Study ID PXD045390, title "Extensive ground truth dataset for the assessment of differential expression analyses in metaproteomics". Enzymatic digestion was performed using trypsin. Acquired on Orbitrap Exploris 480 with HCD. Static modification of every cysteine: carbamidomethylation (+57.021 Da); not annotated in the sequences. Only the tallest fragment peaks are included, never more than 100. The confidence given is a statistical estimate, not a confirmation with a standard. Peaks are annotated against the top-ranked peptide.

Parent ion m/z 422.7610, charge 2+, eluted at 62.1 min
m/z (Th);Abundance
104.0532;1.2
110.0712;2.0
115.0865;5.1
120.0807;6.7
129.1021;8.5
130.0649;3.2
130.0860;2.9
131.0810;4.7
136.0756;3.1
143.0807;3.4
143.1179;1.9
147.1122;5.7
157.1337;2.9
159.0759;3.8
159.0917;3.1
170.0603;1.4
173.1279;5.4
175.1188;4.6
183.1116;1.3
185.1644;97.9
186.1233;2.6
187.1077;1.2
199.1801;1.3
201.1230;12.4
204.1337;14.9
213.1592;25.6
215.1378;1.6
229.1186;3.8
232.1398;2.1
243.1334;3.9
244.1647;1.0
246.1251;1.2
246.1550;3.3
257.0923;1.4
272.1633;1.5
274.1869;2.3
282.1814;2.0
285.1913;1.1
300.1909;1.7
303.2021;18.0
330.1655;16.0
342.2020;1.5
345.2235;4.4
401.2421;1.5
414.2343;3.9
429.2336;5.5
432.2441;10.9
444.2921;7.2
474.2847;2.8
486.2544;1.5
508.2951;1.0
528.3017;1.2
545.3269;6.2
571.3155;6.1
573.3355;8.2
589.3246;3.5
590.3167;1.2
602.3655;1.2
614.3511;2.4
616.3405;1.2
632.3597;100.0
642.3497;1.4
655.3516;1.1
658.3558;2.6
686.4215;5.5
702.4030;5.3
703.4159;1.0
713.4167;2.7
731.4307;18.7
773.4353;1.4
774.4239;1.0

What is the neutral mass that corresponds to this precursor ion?
843.507 Da, i.e. (m/z − 1.00728) × 2.

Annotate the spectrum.
- y1-H2O, 129.1021
- y1-NH3, 130.0860
- y1, 147.1122
- int. SI-CO, 173.1279
- int. SI-H2O, 183.1116
- a2, 185.1644
- y2-H2O, 186.1233
- y2-NH3, 187.1077
- int. SI, 201.1230
- y2, 204.1337
- b2, 213.1592
- int. IE-CO, 215.1378
- int. EV, 229.1186
- int. IE, 243.1334
- b3-H2O, 282.1814
- y3-H2O, 285.1913
- b3, 300.1909
- y3, 303.2021
- int. SIE, 330.1655
- int. IEV, 342.2020
- y4-H2O, 414.2343
- int. VSIE, 429.2336
- y4, 432.2441
- y5-NH3, 528.3017
- y5, 545.3269
- y6-H2O, 614.3511
- y6, 632.3597
- y7-H2O, 713.4167
- y7, 731.4307

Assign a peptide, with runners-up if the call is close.
- LVSIEVGK (99%)

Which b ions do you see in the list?
b2 and b3.